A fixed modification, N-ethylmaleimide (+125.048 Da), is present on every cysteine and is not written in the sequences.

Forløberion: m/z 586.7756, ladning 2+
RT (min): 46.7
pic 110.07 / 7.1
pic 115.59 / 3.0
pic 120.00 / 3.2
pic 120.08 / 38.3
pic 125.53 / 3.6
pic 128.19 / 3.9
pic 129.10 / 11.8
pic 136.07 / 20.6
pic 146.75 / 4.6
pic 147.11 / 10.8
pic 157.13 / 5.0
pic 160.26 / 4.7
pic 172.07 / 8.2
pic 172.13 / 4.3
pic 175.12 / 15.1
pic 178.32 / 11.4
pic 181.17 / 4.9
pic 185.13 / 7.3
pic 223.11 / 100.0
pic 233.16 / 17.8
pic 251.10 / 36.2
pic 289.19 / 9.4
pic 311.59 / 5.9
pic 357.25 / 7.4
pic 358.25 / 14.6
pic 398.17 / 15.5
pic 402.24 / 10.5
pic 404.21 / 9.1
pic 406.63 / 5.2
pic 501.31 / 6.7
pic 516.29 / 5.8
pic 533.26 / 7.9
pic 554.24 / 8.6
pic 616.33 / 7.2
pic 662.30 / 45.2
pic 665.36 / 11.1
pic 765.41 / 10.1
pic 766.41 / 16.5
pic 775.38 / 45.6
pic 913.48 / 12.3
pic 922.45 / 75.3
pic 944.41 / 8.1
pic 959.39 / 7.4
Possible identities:
1. SYFLEEDAAK (99%)
Mods: none
Formula: C53H77N11O19
Calculated monoisotopic mass: 1171.5397 Da
Precursor error: -2.6 ppm
Backbone bonds with an ion: 7 of 9
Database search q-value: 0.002
Precursor neutral mass: 1171.537 Da
Order taken from the database: S1-Y2
Identified fragments:
pic 110.07 / 7.1 = unassigned
pic 115.59 / 3.0 = unassigned
pic 120.00 / 3.2 = unassigned
pic 120.08 / 38.3 = Imm-F
pic 125.53 / 3.6 = unassigned
pic 128.19 / 3.9 = unassigned
pic 129.10 / 11.8 = y1-H2O
pic 136.07 / 20.6 = Imm-Y
pic 146.75 / 4.6 = unassigned
pic 147.11 / 10.8 = y1
pic 157.13 / 5.0 = unassigned
pic 160.26 / 4.7 = unassigned
pic 172.07 / 8.2 = unassigned
pic 172.13 / 4.3 = unassigned
pic 175.12 / 15.1 = unassigned
pic 178.32 / 11.4 = unassigned
pic 181.17 / 4.9 = unassigned
pic 185.13 / 7.3 = unassigned
pic 223.11 / 100.0 = a2
pic 233.16 / 17.8 = unassigned
pic 251.10 / 36.2 = b2
pic 289.19 / 9.4 = y3
pic 311.59 / 5.9 = unassigned
pic 357.25 / 7.4 = unassigned
pic 358.25 / 14.6 = unassigned
pic 398.17 / 15.5 = b3
pic 402.24 / 10.5 = unassigned
pic 404.21 / 9.1 = y4
pic 406.63 / 5.2 = unassigned
pic 501.31 / 6.7 = unassigned
pic 516.29 / 5.8 = unassigned
pic 533.26 / 7.9 = y5
pic 554.24 / 8.6 = unassigned
pic 616.33 / 7.2 = unassigned
pic 662.30 / 45.2 = y6
pic 665.36 / 11.1 = unassigned
pic 765.41 / 10.1 = unassigned
pic 766.41 / 16.5 = unassigned
pic 775.38 / 45.6 = y7
pic 913.48 / 12.3 = unassigned
pic 922.45 / 75.3 = y8
pic 944.41 / 8.1 = unassigned
pic 959.39 / 7.4 = unassigned

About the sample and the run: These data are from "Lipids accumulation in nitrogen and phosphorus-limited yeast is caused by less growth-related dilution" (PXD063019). Species listed for the study: Yarrowia lipolytica and Rhodotorula toruloides. Conditions of this sample: strain: IFO0880; material: cells; method: label-free data-dependent acquisition, Orbitrap Fusion Lumos. Digestion of the proteins employed trypsin. MS2 fragmentation method: HCD.